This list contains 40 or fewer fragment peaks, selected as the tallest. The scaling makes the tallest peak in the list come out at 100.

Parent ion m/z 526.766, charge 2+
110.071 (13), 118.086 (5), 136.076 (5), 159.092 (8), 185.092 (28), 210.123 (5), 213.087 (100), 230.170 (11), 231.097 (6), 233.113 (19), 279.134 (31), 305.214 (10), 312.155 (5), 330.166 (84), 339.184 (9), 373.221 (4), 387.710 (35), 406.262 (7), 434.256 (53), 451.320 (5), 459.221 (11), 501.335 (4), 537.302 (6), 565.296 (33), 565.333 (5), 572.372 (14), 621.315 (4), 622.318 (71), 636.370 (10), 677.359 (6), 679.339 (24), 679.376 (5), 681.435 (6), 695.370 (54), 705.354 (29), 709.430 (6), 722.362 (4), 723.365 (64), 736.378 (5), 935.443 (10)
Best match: [+304.2071]-EMGTPDV - 0.99
Calculated mass: 1051.5181 Da
Matched intensity: 71%
Bond coverage: 6 of 6
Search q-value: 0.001
From protein: Large ribosomal subunit protein eL31 (Rpl31, P62900)
Protein positions: 56-62
Taxon: Mus musculus
Measured neutral mass: 1051.517 Da
Order not fixed by the main ion series: none
Ions assigned: y1 = 118.086, y2 = 233.113, y3 = 330.166, b1 = 434.256, b2 = 565.296, b3 = 622.318, b4 = 723.365, b6 = 935.443, y3-18 = 312.155, b4-18 = 705.354, a1 = 406.262, a2 = 537.302, a4 = 695.370, int. PD-28 = 185.092, int. PD = 213.087, whole tag = 305.214

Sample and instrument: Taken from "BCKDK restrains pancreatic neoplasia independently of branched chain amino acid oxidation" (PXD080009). The biological source of the sample is Mus musculus. Experimental condition: material: pancreas tissue; extract: phosphopeptide enrichment (Fe-NTA). Digestion: trypsin. Instrument and fragmentation method: Orbitrap Fusion Lumos, HCD.